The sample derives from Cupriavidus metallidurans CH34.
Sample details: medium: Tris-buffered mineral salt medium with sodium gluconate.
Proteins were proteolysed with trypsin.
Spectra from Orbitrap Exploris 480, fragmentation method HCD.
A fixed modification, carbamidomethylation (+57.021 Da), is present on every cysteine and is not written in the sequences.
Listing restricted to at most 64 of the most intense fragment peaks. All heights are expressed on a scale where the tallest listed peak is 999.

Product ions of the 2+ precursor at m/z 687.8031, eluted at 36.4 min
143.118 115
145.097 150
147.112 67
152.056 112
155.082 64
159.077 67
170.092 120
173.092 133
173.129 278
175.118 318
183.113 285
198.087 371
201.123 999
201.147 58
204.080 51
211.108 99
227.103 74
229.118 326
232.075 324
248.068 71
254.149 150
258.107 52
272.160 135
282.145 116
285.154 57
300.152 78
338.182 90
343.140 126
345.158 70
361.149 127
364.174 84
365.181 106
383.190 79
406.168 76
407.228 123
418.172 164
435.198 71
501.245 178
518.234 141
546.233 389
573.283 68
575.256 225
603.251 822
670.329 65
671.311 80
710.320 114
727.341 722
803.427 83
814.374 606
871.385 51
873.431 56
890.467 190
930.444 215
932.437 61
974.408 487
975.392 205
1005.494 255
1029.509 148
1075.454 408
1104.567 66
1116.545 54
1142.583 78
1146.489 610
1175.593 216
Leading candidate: EVATCSPEYYR, confident
Precursor mass error: -0.4 ppm; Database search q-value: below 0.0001; Protein match: Leucine--tRNA ligase (leuS, Q1LJ30); Location: 130-140; Neutral mass: 1373.592 Da; Order taken from the database: E1-V2, P7-E8
Interpreted peaks: internal AT-CO (145.097) | internal AT-H2O (155.082) | internal AT (173.092) | y1 (175.118) | a2 (201.123) | b2-H2O (211.108) | internal PE (227.103) | b2 (229.118) | internal CS (248.068) | a3 (272.160) | b3-H2O (282.145) | b3 (300.152) | y2 (338.182) | y5^2 (364.174) | b4-H2O (383.190) | y3 (501.245) | y5-NH3 (710.320) | y5 (727.341) | y6 (814.374) | y7 (974.408) | y8 (1075.454) | y9 (1146.489)